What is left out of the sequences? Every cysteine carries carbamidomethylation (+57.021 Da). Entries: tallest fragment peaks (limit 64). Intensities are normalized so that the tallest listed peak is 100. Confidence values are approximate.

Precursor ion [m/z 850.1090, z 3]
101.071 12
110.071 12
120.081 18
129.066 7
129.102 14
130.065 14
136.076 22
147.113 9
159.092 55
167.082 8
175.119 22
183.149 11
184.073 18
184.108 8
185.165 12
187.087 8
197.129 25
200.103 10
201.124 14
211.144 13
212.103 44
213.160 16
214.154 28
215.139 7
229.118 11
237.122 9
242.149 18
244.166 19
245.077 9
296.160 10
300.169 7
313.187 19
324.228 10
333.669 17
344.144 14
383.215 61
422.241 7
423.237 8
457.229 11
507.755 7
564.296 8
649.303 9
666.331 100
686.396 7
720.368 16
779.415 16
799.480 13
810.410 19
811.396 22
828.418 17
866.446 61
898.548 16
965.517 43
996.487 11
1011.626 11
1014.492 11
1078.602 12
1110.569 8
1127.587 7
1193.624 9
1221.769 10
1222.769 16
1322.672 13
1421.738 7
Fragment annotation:
175.12 y1 +R
383.22 y3 +HA
666.33 y6 +PAD
333.67 y6 2+
779.42 y7 +L
866.45 y8 +S
965.52 y9 +V
1078.60 y10 +I
1193.62 y11 +D
1322.67 y12 +E
1421.74 y13 +V
242.15 b2 +QL
313.19 b3 +A
828.42 b8
1014.49 b9 +W
1127.59 b10 +L
649.30 y6-NH3
296.16 b3-NH3
423.24 b4-H2O
810.41 b8-H2O
811.40 b8-NH3
996.49 b9-H2O
101.07 a1
214.15 a2
183.15 int. LP-CO
185.17 int. LV-CO
200.10 int. AQ
201.12 int. SL
211.14 int. LP
213.16 int. LV
229.12 int. VE
245.08 int. ED
300.17 int. WL
344.14 int. VED
457.23 int. LVED
110.07 immonium H
159.09 immonium W
ID: QLAQSSNVWLVEDIVSLPADHAR
Confidence: 0.99
PTMs: none; Calculated monoisotopic mass: 2547.3082 Da; Explained intensity: 68%; Source protein: Dolichyl-phosphate-mannose--protein mannosyltransferase (NCU09332, Q7SD53); Residues: 508-530; Taxon: Neurospora crassa; Residues whose order the peaks leave open: Q1-L2, Q4-V8, P18-D20, H21-A22

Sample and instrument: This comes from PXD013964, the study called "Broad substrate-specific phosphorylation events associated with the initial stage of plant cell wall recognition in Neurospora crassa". Taxonomy: Neurospora crassa. Experimental condition: strain: FGSC 2489; genotype: wild type; medium: Vogel's salts, pre-grown on 2% sucrose; treatment: glucomannodextrins; dose: 2 mM; time: 2 minute. Proteolytic enzyme: trypsin. Instrument = Q Exactive.